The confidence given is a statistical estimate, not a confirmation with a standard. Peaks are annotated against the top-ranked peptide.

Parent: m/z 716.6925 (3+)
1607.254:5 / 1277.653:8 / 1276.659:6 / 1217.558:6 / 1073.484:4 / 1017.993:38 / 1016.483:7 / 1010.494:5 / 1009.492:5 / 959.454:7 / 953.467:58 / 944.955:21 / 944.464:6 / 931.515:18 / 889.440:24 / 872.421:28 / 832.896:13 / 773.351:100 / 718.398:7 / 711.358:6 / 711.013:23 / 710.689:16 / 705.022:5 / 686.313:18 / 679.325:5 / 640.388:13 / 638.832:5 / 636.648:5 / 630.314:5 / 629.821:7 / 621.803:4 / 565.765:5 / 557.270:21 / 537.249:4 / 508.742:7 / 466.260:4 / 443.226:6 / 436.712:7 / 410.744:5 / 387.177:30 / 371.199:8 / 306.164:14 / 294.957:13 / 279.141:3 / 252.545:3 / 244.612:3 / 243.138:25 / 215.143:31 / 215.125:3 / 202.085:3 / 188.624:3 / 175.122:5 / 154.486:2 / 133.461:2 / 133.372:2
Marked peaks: 175.122 is y1 +R, 306.164 is y2 +M, 443.226 is y3 +H, 557.270 is y4 +N, 279.141 is y4^2, 686.313 is y5 +E, 773.351 is y6 +S, 387.177 is y6^2, 872.421 is y7 +V, 436.712 is y7^2, 959.454 is y8 +S, 1016.483 is y9 +G, 508.742 is y9^2, 1073.484 is y10 +G, 537.249 is y10^2, 565.765 is y11^2 +G, 1217.558 is y12 +S, 832.896 is y15^2 +RYQ, 889.440 is y16^2 +L, 710.689 is p-18^3, 202.085 is SGG internal
Rank 1: [Acetyl]-KSLLRYQSGGGSVSENHMR, probability 0.99
Modifications: acetylation on the N-terminus; Precursor mass error: +0.7 ppm; Intensity explained: 48%; Bonds covered: 14 of 18; Residues whose order the peaks leave open: K1-L3, R5-Q7

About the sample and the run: This sample is of Homo sapiens origin. The data were collected using HCD fragmentation.